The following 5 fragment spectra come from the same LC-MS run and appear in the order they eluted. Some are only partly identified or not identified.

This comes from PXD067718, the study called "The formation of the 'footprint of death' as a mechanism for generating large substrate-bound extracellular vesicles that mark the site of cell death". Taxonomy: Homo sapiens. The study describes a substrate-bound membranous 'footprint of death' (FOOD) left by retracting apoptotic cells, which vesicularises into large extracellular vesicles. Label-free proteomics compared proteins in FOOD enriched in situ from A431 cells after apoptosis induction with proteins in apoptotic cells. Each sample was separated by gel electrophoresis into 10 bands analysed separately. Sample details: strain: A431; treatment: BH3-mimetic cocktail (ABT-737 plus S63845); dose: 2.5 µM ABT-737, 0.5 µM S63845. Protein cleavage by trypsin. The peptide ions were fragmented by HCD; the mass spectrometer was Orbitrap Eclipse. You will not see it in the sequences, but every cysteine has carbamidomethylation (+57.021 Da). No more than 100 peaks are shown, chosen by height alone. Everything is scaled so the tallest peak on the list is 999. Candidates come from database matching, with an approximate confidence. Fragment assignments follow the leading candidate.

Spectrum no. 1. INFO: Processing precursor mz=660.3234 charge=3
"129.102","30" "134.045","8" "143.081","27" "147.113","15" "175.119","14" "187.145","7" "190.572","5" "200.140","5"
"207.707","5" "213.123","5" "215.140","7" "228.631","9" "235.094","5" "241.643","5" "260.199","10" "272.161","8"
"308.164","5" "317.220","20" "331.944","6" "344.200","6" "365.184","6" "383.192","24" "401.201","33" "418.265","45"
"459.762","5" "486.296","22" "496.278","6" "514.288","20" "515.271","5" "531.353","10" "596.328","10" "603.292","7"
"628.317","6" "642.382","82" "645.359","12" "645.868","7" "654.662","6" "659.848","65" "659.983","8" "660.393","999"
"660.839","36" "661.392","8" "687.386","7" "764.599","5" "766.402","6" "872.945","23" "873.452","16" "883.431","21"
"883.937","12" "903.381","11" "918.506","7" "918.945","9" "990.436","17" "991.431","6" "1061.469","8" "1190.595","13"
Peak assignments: 134.045 is y1 | 143.081 is b2 | 235.094 is y2 | 459.762 is b10^2 | 645.359 is b14^2 | 654.662 is precursor-NH3^3 | 872.945 is b18^2 | 873.452 is b18^2 iso1 | 883.431 is y17^2 | 883.937 is y17^2 iso1 | 903.381 is y8 | 918.506 is b10 | 918.945 is y18^2 | 1061.469 is y10
Sequence: AAAPRPPVSAASGRPQDDTD (90%)
Chemical formula: C81H131N27O31
Species: Homo sapiens

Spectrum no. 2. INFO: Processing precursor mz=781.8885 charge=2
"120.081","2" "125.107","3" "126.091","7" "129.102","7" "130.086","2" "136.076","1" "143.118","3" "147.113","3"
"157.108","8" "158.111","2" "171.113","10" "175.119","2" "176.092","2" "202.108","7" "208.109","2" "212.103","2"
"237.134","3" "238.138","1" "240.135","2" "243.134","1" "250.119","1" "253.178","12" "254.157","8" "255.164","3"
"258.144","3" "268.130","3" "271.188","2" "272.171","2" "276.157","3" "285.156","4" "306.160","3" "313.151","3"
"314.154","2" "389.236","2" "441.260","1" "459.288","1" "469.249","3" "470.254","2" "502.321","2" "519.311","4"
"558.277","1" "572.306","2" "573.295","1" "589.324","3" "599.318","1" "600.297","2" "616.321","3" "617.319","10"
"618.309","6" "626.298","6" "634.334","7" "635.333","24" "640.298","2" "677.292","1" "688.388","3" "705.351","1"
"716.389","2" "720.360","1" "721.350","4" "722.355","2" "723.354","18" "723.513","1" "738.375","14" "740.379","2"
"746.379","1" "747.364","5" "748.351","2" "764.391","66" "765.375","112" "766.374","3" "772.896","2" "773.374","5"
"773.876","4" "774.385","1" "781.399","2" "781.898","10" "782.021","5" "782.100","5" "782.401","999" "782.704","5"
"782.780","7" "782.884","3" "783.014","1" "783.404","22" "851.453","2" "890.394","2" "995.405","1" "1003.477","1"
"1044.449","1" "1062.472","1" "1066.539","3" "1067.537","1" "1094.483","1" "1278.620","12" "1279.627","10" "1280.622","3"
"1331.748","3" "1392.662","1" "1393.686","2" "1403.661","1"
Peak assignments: 129.102 is y1-H2O | 130.086 is y1-NH3 | 136.076 is Imm-Y | 143.118 is a1 | 147.113 is y1 | 171.113 is b1 | 258.144 is y2-H2O | 268.130 is b2-NH3 | 276.157 is y2 | 285.156 is b2 | 389.236 is y3 | 502.321 is y4 | 688.388 is y6 | 773.374 is precursor-NH3^2 | 773.876 is precursor-NH3^2 iso1 | 851.453 is y7 | 1066.539 is y9 | 1067.537 is y9 iso1 | 1278.620 is y11 | 1279.627 is y11 iso1 | 1280.622 is y11 iso2 | 1392.662 is y12
Sequence: [Acetyl]-KNPDSQYGELIEK (30%); or K[Acetyl]NPDSQYGELIEK (5%); or anything else (65%)

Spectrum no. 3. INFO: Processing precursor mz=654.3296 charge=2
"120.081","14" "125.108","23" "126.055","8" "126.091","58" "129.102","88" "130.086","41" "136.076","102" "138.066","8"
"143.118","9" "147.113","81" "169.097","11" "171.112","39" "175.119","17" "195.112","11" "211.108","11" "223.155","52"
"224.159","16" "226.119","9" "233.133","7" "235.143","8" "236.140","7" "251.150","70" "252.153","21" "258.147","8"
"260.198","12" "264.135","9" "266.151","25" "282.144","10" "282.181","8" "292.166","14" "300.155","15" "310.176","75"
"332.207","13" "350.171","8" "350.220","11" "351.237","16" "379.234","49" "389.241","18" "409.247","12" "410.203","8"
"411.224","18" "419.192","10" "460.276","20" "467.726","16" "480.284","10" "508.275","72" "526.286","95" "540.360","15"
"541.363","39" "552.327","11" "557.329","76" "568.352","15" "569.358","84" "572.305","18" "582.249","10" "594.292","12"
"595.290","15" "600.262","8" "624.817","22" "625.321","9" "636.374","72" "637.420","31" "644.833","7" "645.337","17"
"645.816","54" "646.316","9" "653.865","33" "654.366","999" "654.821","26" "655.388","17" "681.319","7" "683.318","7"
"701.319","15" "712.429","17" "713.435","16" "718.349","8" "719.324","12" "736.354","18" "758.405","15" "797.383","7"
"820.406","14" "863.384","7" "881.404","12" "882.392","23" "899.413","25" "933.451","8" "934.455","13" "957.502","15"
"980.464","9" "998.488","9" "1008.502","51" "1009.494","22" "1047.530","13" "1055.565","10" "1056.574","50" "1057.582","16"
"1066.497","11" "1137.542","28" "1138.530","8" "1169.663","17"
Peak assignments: 129.102 is y1-H2O | 130.086 is y1-NH3 | 136.076 is Imm-Y | 143.118 is a1 | 147.113 is y1 | 171.112 is b1 | 282.144 is b2-H2O | 292.166 is y2-H2O | 300.155 is b2 | 310.176 is y2 | 350.171 is int. YSV | 409.247 is y3 | 572.305 is y4 | 645.816 is precursor-NH3^2 | 646.316 is precursor-NH3^2 iso1 | 718.349 is b6-H2O | 719.324 is b6-NH3 | 736.354 is b6 | 758.405 is y6 | 881.404 is b7-H2O | 882.392 is b7-NH3 | 899.413 is b7 | 980.464 is b8-H2O | 998.488 is b8 | 1008.502 is y8 | 1137.542 is y9
Sequence: [Acetyl]-KESYSVYVYK (90%)
Chemical formula: C62H90N12O19

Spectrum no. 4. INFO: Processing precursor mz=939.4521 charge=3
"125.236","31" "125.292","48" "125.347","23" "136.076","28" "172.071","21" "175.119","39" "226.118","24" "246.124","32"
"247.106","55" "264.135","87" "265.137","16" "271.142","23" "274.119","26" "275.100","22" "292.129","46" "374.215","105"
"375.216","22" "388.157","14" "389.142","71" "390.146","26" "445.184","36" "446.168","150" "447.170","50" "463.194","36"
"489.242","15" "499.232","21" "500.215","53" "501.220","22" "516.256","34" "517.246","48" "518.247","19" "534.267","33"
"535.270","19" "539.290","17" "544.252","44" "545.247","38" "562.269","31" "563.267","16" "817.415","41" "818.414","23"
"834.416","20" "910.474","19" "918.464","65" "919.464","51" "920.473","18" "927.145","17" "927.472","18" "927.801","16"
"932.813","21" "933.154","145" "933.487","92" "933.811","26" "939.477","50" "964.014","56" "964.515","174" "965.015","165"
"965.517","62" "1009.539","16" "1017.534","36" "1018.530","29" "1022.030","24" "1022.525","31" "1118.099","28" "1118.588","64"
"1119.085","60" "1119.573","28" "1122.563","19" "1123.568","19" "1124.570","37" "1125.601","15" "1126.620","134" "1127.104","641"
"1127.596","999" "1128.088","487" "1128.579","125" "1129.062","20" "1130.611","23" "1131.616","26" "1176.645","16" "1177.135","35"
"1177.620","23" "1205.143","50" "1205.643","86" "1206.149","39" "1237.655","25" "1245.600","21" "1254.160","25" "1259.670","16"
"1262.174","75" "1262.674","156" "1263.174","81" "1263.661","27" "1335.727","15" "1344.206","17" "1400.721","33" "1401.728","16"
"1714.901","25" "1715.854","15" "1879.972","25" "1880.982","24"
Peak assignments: 136.076 is Imm-Y | 175.119 is y1 | 910.474 is y9 | 1009.539 is y10 | 1124.570 is y11 | 1237.655 is y12 | 1400.721 is y13 | 1401.728 is y13 iso1
Sequence: GSGDPSSSSSSGNPLVYLDVDAN[Ammonia-loss]GKPLGR (35%); or anything else (65%)

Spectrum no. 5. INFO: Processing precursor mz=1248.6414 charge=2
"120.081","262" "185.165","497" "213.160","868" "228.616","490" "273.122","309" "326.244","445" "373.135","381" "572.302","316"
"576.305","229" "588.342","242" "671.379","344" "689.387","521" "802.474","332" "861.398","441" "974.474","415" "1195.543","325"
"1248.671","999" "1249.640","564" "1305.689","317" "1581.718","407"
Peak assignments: 120.081 is Imm-F | 185.165 is a2 | 213.160 is b2 | 326.244 is b3 | 373.135 is y3-H2O | 588.342 is b5 | 671.379 is b6-H2O | 689.387 is b6 | 802.474 is b7 | 861.398 is y7 | 974.474 is y8 | 1581.718 is y13
Sequence: IVLFDTLLEEYSVLNKDIQED (90%)
Chemical formula: C113H178N24O39
Species: Homo sapiens